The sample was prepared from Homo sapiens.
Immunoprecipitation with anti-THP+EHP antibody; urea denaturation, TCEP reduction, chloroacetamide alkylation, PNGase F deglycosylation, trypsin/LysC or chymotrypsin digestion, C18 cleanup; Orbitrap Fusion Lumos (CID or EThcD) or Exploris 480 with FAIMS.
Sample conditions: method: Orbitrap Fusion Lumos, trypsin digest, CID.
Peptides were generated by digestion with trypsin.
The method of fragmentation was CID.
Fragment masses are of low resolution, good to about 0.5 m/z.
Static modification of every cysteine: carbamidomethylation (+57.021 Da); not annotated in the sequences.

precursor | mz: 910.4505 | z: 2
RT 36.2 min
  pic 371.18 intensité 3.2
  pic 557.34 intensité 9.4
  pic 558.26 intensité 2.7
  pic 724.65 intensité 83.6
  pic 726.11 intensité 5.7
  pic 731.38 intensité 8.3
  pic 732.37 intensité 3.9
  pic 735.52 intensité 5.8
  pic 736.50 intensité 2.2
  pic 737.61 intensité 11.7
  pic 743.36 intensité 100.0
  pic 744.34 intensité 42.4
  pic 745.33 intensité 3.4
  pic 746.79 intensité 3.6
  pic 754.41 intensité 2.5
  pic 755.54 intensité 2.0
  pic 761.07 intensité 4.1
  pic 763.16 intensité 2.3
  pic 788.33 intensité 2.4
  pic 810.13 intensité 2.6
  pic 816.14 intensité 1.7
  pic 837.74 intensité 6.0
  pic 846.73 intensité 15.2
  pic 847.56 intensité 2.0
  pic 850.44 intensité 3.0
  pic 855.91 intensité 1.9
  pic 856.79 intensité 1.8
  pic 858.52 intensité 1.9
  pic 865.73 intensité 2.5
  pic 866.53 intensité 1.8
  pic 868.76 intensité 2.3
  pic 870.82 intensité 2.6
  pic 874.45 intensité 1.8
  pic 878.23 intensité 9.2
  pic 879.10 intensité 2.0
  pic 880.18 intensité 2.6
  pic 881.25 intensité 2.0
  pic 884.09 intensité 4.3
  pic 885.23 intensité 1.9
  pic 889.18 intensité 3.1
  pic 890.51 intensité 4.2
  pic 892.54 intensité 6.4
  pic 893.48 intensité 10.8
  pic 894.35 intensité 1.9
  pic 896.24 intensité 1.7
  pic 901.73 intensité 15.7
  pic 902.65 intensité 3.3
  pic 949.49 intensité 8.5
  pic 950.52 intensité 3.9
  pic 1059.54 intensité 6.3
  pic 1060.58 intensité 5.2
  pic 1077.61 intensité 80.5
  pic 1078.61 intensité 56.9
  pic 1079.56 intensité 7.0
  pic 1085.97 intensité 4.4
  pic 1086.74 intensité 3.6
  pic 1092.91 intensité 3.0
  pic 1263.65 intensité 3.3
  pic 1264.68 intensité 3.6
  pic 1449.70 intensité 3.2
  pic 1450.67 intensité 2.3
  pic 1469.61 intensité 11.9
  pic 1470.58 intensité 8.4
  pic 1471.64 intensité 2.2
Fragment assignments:
* 371.18 = b3
* 557.34 = b5
* 558.26 = b5 M+1
* 737.61 = b13(2+)
* 743.36 = b7
* 744.34 = b7 M+1
* 901.73 = precursor-H2O(2+)
* 1059.54 = y9-H2O
* 1077.61 = y9
* 1078.61 = y9 M+1
* 1263.65 = y11
* 1449.70 = y13
* 1450.67 = y13 M+1
Matches:
  RVDADADPRQYADTVK: 0.90
Modifications: none; Calculated monoisotopic mass: 1818.8860 Da; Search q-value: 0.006; From protein: Monocyte differentiation antigen CD14 (CD14, P08571); Protein's organism: Homo sapiens; Order not shown by the fragments: R1-D3, A4-D5, A6-D7, P8-D13, T14-K16